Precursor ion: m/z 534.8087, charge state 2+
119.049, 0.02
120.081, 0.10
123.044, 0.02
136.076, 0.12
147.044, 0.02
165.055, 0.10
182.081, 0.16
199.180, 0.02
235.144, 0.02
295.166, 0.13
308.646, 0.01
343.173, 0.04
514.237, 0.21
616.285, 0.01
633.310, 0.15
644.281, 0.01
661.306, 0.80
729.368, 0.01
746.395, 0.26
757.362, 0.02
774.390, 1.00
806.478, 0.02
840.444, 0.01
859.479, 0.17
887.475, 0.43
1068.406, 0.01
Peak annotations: 806.478 y7; 235.144 a2; 120.081 immonium F; 136.076 immonium Y
Top hit: VYFSAIQKI
Assignment confidence: about even
Likely co-fragmented peptide: RADGNFLLY (2+), giving 182.081 y1; 295.166 y2; 343.173 b3; 514.237 b5; 661.306 b6; 774.390 b7; 887.475 b8

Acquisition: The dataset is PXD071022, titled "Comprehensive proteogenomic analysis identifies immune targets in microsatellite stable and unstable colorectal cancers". The sample comes from Homo sapiens. The sample: material: primary tumor tissue (large intestine); clinical group: colorectal adenocarcinoma; extract: HLA class I peptides (W6/32 immunoprecipitation). Digestion enzyme: none used. The instrument used was Orbitrap Ascend.